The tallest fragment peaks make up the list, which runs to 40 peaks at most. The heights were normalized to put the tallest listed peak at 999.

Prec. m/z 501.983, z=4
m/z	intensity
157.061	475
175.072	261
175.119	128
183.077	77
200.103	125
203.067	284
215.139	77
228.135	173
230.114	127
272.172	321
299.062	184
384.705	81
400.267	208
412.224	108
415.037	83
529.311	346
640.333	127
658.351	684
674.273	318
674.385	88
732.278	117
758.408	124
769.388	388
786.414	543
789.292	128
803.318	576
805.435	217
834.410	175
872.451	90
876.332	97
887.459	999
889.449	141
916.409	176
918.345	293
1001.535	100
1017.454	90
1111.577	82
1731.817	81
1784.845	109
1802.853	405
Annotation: 175.119 -> y1 +R, 272.172 -> y2 +P, 400.267 -> y3 +K, 529.311 -> y4 +E, 658.351 -> y5 +E, 786.414 -> y6 +Q, 887.459 -> y7 +T, 1731.817 -> y14, 1802.853 -> y15 +A, 203.067 -> b2 +SD, 876.332 -> b8, 769.388 -> y6-NH3, 384.705 -> y6-H2O²⁺, 1111.577 -> y9-H2O, 1784.845 -> y15-H2O, 175.072 -> a2, 215.139 -> int(IT), 230.114 -> int(TQ)
Top hit: SDADRDTDEITQEEKPR (confident)
Modified residues: none
Calculated mass: 2003.9032 Da
Explained intensity: 57%
Bond coverage: 10 of 16
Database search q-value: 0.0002
Species: Sordaria macrospora
Measured neutral mass: 2003.903 Da

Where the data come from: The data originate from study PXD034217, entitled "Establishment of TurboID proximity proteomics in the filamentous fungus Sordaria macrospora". The sample was prepared from Sordaria macrospora. The sample: material: mycelium; medium: Sordaria Westergaard's medium with 50 nM biotin and 40 mg/L arginine; time: 4 days growth; treatment: biotin boost 10 µM, 30 min; extract: biotin affinity purification (Strep-Tactin). Enzyme: trypsin. Tandem mass spectra were obtained on Q Exactive HF. Multiply charged fragments may be listed at their singly charged m/z, since the data were charge-deconvoluted.